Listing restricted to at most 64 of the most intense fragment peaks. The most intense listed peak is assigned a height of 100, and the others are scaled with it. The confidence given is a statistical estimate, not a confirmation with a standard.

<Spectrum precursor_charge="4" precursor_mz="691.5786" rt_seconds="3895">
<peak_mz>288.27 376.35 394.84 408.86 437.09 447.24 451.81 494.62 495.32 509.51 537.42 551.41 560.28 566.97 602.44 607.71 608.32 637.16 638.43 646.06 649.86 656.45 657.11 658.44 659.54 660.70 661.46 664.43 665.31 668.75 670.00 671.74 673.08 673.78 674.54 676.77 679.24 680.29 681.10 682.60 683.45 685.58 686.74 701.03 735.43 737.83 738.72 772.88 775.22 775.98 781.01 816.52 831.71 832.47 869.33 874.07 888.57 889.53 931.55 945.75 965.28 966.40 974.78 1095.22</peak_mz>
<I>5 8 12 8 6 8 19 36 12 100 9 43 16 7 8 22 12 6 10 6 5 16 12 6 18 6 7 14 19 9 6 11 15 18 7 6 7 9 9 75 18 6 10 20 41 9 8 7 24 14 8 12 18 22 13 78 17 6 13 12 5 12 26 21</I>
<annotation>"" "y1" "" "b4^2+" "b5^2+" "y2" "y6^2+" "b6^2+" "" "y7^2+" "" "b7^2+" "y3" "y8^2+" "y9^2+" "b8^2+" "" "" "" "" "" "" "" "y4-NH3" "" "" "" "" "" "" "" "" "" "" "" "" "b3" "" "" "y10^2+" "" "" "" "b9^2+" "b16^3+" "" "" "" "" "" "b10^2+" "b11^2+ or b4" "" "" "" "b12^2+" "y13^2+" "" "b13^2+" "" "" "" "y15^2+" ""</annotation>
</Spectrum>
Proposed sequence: (tmt)-EC(cam)C(cam)HGDLLE(cam)C(cam)ADDRADLAK(tmt), 90%
Mods: a TMT 6/10/11-plex tag on the N-terminus, carbamidomethylation on C2, carbamidomethylation on C3, carbamidomethylation on E9, carbamidomethylation on C10 and a TMT 6/10/11-plex tag on K19
Molecular formula: C106[13C]8H185N31[15N]2O40S3
Precursor error: +0.9 ppm

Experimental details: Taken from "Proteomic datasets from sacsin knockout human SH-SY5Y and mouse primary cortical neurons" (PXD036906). The sample material stems from Mus musculus. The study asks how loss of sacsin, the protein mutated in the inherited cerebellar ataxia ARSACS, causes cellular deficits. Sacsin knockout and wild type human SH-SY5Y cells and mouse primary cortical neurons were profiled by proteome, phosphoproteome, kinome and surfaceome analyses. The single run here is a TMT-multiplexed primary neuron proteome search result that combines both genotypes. Cleaved with trypsin. Fragmentation = CID. Expect fragment mass errors of up to 0.5 m/z.